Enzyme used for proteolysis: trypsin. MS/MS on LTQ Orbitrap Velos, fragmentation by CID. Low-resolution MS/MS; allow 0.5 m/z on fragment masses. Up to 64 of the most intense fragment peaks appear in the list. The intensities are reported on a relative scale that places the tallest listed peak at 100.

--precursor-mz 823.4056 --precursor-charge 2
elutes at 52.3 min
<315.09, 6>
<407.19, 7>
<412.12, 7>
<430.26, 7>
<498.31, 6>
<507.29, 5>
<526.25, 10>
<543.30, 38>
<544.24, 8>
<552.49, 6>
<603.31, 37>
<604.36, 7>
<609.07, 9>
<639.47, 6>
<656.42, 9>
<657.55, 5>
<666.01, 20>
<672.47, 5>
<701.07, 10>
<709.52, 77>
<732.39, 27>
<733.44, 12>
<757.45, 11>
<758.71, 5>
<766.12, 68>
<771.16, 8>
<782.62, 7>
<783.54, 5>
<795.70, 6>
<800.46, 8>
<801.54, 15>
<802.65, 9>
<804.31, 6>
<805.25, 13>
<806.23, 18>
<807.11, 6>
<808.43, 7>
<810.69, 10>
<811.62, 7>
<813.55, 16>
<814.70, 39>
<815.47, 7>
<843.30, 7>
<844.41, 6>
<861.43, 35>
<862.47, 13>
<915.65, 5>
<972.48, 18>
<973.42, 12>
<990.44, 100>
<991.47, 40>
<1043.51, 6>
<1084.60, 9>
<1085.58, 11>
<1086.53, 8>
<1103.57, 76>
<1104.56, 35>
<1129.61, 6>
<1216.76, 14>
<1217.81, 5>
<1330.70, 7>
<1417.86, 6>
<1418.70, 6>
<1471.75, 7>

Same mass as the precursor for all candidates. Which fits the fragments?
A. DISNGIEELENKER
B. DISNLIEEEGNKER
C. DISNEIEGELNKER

Candidate B. b and y ions that find a matching peak: 9 for A, 18 for B and 12 for C.

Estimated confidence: 99%
Interpreted peaks:
y5: 603.31
y6: 732.39
y7: 861.43
y8: 990.44
y9: 1103.57
y9^2: 552.49
y10: 1216.76
y10^2: 609.07
y11: 1330.70
y11^2: 666.01
y12: 1417.86
y12^2: 709.52
y13^2: 766.12
b4: 430.26
b5: 543.30
b6: 656.42
b9: 1043.51
b13: 1471.75
y8-H2O: 972.48
y9-H2O: 1085.58
b4-H2O: 412.12
b5-NH3: 526.25
b6-NH3: 639.47
prec-H2O^2: 814.70
b5 isotope: 544.24
y5 isotope: 604.36
y6 isotope: 733.44
y7 isotope: 862.47
y8 isotope: 991.47
y9 isotope: 1104.56
y10 isotope: 1217.81
y12 isotope: 1418.70